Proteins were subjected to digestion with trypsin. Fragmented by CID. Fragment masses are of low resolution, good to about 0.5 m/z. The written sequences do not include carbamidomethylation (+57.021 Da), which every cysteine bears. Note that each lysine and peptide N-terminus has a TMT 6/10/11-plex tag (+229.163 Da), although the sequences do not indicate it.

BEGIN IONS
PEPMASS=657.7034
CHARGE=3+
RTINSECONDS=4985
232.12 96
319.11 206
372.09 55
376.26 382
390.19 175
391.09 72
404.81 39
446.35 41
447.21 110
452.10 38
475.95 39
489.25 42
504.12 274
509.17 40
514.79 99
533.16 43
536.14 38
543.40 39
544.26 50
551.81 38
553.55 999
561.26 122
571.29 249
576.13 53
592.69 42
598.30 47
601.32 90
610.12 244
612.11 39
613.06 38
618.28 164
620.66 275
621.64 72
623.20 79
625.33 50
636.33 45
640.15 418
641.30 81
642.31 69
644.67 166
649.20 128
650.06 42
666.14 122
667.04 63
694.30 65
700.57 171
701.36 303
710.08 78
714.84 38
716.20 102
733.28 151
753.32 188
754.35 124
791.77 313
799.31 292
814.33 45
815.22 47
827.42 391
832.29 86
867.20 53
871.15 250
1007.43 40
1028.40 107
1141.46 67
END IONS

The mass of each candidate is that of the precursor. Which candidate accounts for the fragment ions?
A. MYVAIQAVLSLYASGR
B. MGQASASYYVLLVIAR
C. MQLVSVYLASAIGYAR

Select A (MYVAIQAVLSLYASGR). Series b and y, matched ions: 8 for A, 1 for B and 6 for C.

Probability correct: 99%
Peaks accounted for:
m/z 232.12: y2+
m/z 319.11: y3+
m/z 390.19: y4+
m/z 753.32: y7+
m/z 623.20: b3+
m/z 694.30: b4+
m/z 553.55: b8++
m/z 610.12: b9++
m/z 710.08: b11++
m/z 791.77: b12++
m/z 827.42: b13++
m/z 372.09: y4-H2O+
m/z 649.20: y6-NH3+
m/z 544.26: b8-H2O++
m/z 701.36: b11-H2O++
m/z 601.32: b9-H2O++ or b9-NH3++
m/z 650.06: y6-NH3+ 13C